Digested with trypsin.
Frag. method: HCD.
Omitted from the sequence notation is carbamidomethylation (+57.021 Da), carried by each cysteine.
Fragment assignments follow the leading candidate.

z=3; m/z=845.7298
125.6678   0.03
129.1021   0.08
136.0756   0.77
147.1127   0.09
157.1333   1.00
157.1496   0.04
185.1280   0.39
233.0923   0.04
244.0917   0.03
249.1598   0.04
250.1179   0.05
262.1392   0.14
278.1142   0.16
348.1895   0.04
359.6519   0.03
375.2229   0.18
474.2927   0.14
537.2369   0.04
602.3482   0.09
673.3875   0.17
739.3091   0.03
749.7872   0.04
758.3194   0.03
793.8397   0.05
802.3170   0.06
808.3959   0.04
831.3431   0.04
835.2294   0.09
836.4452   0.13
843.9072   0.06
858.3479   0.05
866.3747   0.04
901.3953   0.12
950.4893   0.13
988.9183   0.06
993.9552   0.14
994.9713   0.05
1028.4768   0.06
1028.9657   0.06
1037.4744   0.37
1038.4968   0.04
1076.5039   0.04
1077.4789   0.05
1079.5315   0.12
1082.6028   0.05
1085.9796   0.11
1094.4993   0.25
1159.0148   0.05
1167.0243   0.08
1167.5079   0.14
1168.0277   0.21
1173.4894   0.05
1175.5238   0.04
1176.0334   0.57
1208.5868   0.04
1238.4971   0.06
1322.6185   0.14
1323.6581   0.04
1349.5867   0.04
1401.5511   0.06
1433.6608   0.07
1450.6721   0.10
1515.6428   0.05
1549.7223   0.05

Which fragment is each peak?
129.1021: y1-H2O
136.0756: imm Y
147.1127: y1
157.1333: a2
185.1280: b2
244.0917: internal QD
250.1179: internal YN-CO
262.1392: y2
278.1142: internal YN
348.1895: b3
375.2229: y3
474.2927: y4
602.3482: y5
673.3875: y6
836.4452: y7
843.9072: y14++
950.4893: y8
993.9552: y17++
1028.4768: y18-H2O++
1028.9657: y18-NH3++
1037.4744: y18++
1079.5315: y9
1085.9796: y19-NH3++
1094.4993: y19++
1167.0243: y20-H2O++
1167.5079: y20-NH3++
1176.0334: y20++
1208.5868: y10
1322.6185: y11
1433.6608: y12-NH3
1450.6721: y12
1549.7223: y13

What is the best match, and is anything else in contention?
1. AIYNSGQDHVQNEENYAQVLDK (0.99)

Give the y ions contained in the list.
y1, y2, y3, y4, y5, y6, y7, y8, y9, y10, y11, y12, y13, y14, y17, y18, y19 and y20.

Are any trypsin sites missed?
None.